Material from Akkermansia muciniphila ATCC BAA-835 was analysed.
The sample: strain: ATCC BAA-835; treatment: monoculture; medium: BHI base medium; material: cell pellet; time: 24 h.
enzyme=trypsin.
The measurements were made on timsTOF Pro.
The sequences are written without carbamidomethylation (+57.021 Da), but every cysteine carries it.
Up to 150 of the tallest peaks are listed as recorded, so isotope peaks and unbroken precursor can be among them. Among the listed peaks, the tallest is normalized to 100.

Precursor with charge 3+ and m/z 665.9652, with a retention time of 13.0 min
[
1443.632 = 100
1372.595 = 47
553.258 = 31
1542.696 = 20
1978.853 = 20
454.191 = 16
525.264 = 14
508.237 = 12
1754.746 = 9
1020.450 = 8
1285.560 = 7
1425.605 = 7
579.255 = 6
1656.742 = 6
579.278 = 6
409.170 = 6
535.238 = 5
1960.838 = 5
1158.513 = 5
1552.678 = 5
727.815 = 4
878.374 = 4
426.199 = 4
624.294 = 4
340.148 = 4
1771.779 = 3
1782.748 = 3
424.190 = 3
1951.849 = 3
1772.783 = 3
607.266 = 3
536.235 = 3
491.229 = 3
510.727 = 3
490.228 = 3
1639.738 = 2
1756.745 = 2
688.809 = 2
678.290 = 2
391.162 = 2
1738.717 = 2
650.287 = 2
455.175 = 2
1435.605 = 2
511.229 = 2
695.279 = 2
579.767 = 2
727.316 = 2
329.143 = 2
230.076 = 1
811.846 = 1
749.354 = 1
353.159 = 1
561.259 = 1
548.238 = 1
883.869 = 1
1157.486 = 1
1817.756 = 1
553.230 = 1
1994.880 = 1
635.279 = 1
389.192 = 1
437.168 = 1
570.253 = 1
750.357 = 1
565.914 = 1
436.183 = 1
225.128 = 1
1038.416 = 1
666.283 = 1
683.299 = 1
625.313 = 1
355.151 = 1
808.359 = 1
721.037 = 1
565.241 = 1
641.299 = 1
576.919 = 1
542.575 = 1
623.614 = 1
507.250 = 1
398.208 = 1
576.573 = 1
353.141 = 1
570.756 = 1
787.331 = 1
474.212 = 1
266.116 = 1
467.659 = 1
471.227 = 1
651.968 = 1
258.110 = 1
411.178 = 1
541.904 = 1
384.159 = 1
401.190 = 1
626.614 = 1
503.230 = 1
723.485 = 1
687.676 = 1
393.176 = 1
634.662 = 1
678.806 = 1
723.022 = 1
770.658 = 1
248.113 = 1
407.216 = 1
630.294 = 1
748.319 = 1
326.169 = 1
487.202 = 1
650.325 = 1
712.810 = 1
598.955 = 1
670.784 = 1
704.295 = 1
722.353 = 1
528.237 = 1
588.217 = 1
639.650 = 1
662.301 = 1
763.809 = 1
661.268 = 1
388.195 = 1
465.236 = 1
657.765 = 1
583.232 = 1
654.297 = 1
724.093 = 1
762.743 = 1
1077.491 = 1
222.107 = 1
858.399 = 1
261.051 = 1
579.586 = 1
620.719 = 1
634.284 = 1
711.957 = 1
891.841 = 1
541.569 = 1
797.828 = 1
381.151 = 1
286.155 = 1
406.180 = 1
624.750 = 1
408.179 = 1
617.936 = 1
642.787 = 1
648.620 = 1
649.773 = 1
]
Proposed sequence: [Glu->pyro-Glu]-ELDNVASQHPDICEQMK - 0.70; else none of these - 0.30
Measured neutral mass: 1994.874 Da
Identified fragments:
695.279  y5
808.359  y6
1020.450  y8
510.727  y8^2+
1157.486  y9
579.255  y9^2+
1285.560  y10
1372.595  y11
1443.632  y12
1542.696  y13
1656.742  y14
1771.779  y15
340.148  b3
454.191  b4
553.258  b5
624.294  b6
570.253  y9-18^2+
634.284  y10-18^2+
678.290  y11-17^2+
1425.605  y12-18
1754.746  y15-17
436.183  b4-18
437.168  b4-17
536.235  b5-17
607.266  b6-17
642.787  b12-17^2+
787.331  b14-17^2+
426.199  a4
525.264  a5
230.076  int DN
326.169  int PDI
329.143  int DNV
424.190  int ASQH
511.229  y8^2+ isotope
570.756  y9-18^2+ isotope
1772.783  y15 isotope